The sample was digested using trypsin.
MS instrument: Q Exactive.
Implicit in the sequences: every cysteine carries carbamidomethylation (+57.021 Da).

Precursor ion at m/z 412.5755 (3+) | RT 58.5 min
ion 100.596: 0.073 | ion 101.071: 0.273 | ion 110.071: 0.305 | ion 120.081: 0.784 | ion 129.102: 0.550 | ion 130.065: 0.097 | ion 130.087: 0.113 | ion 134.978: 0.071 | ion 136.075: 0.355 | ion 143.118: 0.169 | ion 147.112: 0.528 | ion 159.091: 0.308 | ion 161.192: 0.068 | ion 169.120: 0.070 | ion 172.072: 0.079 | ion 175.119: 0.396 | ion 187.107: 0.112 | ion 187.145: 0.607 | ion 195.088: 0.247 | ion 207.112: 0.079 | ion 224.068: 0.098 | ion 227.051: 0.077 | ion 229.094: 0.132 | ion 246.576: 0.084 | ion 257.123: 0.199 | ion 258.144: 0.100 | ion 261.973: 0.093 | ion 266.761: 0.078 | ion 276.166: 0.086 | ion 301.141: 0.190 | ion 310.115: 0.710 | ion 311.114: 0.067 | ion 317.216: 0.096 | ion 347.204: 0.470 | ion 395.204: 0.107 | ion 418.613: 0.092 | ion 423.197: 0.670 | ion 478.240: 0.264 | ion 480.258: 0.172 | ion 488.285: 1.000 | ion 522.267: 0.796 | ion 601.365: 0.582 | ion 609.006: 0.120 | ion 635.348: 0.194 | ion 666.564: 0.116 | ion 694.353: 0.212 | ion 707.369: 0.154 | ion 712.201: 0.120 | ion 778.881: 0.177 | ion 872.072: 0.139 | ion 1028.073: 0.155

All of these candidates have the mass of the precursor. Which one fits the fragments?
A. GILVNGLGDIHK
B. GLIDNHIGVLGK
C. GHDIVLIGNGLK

It's C: GHDIVLIGNGLK. Ion matches (b and y): 1 for A, 2 for B and 9 for C.

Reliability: 99%
Annotated peaks: y1 147.112 | y3 317.216 | y5 488.285 | y6 601.365 | b2 195.088 | b3 310.115 | b4 423.197 | b5 522.267 | b6 635.348 | y1-H2O 129.102 | y1-NH3 130.087 | b10-NH3(2+) 480.258 | a4 395.204 | int GN 172.072 | int GNG 229.094 | H immonium 110.071